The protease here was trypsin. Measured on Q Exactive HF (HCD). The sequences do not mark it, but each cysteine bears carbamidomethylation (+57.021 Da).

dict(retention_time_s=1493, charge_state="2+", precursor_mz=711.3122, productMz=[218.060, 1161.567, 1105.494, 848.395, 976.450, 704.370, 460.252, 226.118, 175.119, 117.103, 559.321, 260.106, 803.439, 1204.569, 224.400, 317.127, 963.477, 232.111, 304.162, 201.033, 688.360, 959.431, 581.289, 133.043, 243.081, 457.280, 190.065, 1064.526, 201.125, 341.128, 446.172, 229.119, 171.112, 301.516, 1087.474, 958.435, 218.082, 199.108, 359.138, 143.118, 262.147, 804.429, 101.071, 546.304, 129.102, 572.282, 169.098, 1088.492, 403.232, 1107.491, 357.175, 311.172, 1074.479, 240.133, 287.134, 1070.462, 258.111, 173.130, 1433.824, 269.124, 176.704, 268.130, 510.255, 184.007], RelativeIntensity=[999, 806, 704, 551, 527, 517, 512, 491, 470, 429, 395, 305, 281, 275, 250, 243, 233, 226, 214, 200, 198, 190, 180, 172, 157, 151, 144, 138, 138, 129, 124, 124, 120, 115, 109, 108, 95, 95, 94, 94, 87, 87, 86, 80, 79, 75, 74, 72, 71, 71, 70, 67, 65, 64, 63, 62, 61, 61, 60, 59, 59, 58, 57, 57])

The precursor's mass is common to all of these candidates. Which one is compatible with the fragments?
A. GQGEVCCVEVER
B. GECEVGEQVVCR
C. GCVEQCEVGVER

C: GCVEQCEVGVER. Counting the matched b and y ions gives 3 for A, 2 for B and 13 for C.

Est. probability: 0.99
Marked peaks:
101.071	imm. Q
133.043	imm. C(cam)
175.119	y1
190.065	a2
201.125	int. VE-CO
218.060	b2
229.119	int. VE
258.111	int. EQ
287.134	y2-NH3
304.162	y2
317.127	b3
357.175	int. VEQ
403.232	y3
446.172	b4
460.252	y4
559.321	y5
688.360	y6
848.395	y7
958.435	y8-H2O
959.431	y8-NH3
976.450	y8
1105.494	y9
1204.569	y10
Probably mixed in: VCPTCVGTGQVSR (2+), giving b2 260.106, y5 546.304, y7 704.370, y8 803.439, y11 1161.567